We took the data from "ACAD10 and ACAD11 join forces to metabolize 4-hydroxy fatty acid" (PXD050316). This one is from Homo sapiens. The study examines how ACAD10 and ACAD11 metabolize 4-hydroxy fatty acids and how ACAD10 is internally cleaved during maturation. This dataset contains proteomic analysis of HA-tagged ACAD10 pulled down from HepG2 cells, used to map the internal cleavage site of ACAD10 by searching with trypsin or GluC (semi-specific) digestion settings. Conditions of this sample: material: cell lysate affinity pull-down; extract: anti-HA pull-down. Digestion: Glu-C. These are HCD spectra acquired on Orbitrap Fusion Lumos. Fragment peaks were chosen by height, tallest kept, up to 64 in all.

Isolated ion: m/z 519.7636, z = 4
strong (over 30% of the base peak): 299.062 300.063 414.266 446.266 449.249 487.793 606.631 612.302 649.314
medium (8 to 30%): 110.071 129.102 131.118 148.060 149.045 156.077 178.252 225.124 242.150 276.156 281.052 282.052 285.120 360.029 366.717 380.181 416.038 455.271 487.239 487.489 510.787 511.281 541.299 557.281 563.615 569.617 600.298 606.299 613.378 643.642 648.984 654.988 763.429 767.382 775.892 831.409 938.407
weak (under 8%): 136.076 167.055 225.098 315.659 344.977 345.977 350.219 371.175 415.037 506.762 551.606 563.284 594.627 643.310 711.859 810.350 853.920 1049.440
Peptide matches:
1. LQQTAGRHGDDLRNTKHE: high
Chemical formula: C84H138N32O30
Theoretical neutral mass: 2075.0257 Da
Organism: Homo sapiens
Residues whose order the peaks leave open: T4-D10, L12-K16
Assignments: y(1) (148.060), y(2) (285.120), y(7)++ (449.249), y(8)++ (506.762), y(15)++ (853.920), y(15)+++ (569.617), y(16)+++ (612.302), y(17)+++ (654.988), b(2) (242.150), y(6)-NH3 (767.382), b(2)-NH3 (225.124), immonium H (110.071)